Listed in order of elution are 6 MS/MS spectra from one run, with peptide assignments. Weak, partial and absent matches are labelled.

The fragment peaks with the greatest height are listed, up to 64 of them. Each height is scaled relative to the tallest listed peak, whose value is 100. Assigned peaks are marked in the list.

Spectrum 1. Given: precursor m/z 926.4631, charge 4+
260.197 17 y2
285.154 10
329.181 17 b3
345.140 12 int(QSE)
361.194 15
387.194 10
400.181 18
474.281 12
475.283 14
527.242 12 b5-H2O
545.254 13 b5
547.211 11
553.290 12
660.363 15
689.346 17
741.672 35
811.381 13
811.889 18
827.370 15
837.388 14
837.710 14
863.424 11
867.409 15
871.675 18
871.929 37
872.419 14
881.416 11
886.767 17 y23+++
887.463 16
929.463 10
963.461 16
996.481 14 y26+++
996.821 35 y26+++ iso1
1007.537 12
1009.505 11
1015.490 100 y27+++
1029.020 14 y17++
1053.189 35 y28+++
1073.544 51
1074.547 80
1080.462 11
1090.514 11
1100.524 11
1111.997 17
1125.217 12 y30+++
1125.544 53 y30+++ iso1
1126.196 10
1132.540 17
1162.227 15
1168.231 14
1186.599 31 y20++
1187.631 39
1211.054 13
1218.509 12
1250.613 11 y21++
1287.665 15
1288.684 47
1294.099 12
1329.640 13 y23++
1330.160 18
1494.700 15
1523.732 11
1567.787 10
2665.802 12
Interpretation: SLQSEIGTDLASQLSDNDRQEAEKLNNEVQELK as its M+1 isotope
Probability: 90%
Source protein: Structural maintenance of chromosomes protein 3 (TRIADDRAFT_64300, B3S903)
Residues: 609-641
Precursor neutral mass: 3701.823 Da (M+1 peak)
Order not fixed by the main ion series: S1-Q3, S4-E5, T8-L10, A11-S12, L14-D16, N17-E31, L32-K33

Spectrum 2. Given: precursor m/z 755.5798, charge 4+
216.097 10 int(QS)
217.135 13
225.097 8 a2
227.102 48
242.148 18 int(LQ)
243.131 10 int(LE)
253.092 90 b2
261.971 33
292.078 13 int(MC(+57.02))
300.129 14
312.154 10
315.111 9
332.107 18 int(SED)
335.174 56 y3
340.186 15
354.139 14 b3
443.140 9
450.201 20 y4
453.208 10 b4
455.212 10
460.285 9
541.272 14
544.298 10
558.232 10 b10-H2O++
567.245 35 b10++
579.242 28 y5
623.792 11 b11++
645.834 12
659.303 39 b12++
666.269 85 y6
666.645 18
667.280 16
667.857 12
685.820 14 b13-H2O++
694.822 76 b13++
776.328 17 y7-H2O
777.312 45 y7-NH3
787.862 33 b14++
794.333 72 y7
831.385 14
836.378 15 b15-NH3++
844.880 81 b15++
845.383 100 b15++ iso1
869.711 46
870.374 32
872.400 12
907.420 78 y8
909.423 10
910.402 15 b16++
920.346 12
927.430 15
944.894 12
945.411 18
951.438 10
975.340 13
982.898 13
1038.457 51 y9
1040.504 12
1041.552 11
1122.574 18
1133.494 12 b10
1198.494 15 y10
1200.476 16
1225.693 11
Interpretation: DHTVDEGLEHIAAWNMC(+57.02)MLQSEDMGK as its M+2 isotope
Probability: 99%
Source protein: Delta(3,5)-Delta(2,4)-dienoyl-CoA isomerase, mitochondrial (TRIADDRAFT_19479, B3RJF0)
Residues: 237-262
Precursor neutral mass: 3018.290 Da (M+2 peak)
Order not fixed by the main ion series: D1-H2, D5-H10, M24-K26

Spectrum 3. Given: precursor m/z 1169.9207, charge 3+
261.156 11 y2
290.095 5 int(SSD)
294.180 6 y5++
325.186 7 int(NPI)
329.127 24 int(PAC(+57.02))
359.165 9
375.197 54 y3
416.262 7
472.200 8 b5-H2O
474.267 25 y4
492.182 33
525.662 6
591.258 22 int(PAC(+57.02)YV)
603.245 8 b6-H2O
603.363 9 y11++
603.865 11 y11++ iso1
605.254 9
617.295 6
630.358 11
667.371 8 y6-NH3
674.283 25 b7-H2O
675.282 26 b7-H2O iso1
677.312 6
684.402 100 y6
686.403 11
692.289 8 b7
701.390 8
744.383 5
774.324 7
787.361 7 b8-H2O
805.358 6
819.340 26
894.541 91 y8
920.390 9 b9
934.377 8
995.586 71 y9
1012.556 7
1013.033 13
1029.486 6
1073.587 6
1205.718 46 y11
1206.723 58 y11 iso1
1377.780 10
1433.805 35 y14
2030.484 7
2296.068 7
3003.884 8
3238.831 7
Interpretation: SISSDMAIDDVVFTPAC(+57.02)YVGGNPITPLPLVNNK as its M+3 isotope
Probability: 90%
Source protein: MAM domain-containing protein (TRIADDRAFT_59475, B3S5U1)
Residues: 3980-4012
Precursor neutral mass: 3506.740 Da (M+3 peak)
Order not fixed by the main ion series: S1-A7, I8-D9, D10-V19, G20-N22, P23-I24, P26-L27, N32-K33

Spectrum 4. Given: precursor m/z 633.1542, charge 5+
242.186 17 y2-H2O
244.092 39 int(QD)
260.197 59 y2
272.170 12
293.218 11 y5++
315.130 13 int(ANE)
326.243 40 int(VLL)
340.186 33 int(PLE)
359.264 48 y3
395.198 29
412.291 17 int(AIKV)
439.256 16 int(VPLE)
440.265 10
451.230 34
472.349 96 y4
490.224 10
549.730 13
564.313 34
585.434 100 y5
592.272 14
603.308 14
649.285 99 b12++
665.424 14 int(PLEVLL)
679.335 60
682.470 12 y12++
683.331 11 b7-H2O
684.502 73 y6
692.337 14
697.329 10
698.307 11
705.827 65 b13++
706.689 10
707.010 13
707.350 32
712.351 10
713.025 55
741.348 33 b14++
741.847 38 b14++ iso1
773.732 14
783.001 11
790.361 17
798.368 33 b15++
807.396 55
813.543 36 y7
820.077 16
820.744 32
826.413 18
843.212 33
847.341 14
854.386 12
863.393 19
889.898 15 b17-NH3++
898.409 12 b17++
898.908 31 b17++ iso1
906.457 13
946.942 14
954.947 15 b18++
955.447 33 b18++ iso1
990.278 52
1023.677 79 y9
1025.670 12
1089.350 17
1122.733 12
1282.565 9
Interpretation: TVGGKEETHQDDLANEAIKVPLEVLLVIK as its M+3 isotope
Probability: 99%
Source protein: Signal recognition particle subunit SRP68 (TRIADDRAFT_52953, B3RMW7)
Residues: 2-30
Precursor neutral mass: 3160.735 Da (M+3 peak)
Order not fixed by the main ion series: T1-D12, E16-A17, K19-V20, P21-L22, I28-K29

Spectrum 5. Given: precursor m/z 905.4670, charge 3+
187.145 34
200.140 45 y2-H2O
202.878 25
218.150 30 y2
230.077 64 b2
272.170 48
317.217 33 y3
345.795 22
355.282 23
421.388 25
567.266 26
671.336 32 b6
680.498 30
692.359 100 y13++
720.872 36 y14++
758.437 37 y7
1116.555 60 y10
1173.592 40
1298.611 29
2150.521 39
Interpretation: NN(+0.98)VTQLLLTFEGPGLDQDNIDVVAK
Probability: 55%
Runners-up: N(+0.98)NVTQLLLTFEGPGLDQDNIDVVAK (confidence 35%)
Source protein: FAM124 domain-containing protein (TRIADDRAFT_53522, B3RPG1)
Residues: 59-83
Precursor neutral mass: 2713.379 Da

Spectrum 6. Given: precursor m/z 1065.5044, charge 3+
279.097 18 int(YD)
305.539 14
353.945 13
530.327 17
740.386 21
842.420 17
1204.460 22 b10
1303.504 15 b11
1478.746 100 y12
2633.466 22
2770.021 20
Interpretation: C(+57.02)PDPNDLNYDVIGELPYLEMVVEETLR as its M+1 isotope
Probability: 55%
Precursor neutral mass: 3193.491 Da (M+1 peak)

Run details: Organism(s): Trichoplax sp. H2. The sample: material: whole animals. Peptides were generated by digestion with trypsin. MS/MS on Q Exactive, fragmentation by HCD.